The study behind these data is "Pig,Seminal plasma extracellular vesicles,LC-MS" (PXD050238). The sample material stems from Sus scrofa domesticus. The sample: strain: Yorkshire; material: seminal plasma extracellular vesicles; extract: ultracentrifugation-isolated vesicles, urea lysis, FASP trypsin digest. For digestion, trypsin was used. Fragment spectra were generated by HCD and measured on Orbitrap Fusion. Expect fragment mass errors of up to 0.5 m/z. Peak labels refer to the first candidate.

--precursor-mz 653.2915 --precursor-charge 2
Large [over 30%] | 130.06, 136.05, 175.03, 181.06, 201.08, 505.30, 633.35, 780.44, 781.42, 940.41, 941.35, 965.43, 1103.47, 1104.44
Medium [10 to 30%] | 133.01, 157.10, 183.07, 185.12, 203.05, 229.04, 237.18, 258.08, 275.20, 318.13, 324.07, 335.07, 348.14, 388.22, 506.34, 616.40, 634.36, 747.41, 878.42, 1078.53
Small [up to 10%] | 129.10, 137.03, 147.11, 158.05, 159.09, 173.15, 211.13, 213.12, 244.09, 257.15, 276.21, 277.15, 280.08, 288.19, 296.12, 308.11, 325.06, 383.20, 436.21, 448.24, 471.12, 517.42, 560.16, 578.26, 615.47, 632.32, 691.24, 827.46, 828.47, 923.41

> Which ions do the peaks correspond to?
imm. Y at 136.05, y_1-H2O at 157.10, y_1 or a_2 at 175.03, b_2-H2O at 185.12, b_2 at 203.05, y_2-NH3 at 318.13, y_2 at 335.07, b_3-H2O at 348.14, y_3 at 448.24, y_4 at 505.30, y_4 isotope at 506.34, y_5 at 633.35, y_5 isotope at 634.36, y_6 at 780.44, y_6 isotope at 781.42, y_7-NH3 at 923.41, y_7 at 940.41, y_7 isotope at 941.35, y_8 at 1103.47, y_8 isotope at 1104.44

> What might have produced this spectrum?
TTYC(+57.02)FQGIC(+57.02)R, near certain

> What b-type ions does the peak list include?
b2.